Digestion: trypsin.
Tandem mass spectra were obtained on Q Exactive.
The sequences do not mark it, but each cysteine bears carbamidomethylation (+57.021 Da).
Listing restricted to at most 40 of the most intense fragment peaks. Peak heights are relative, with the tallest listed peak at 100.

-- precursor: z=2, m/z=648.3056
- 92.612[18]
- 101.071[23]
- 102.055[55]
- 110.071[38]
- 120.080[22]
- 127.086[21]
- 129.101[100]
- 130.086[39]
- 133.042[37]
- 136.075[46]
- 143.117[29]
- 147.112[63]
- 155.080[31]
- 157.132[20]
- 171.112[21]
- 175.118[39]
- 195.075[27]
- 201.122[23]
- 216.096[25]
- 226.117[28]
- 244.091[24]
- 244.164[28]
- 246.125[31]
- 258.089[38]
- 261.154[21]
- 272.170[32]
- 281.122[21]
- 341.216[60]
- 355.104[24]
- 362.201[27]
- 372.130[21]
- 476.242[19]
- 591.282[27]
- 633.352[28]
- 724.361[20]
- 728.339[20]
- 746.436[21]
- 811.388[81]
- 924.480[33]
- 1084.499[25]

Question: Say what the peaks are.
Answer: 147.112 [y1 +K], 261.154 [y2 +N], 362.201 [y3 +T], 476.242 [y4 +N], 724.361 [y6 +TF], 811.388 [y7 +S], 924.480 [y8 +I], 1084.499 [y9 +C], 591.282 [y10++ +P], 372.130 [b3 +NPC], 129.101 [y1-H2O], 130.086 [y1-NH3], 195.075 [b2-NH3], 355.104 [b3-NH3], 120.080 [immonium F], 133.042 [immonium C(cam)]

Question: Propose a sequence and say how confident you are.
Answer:
- NPCISTFNTNK - confident, 99%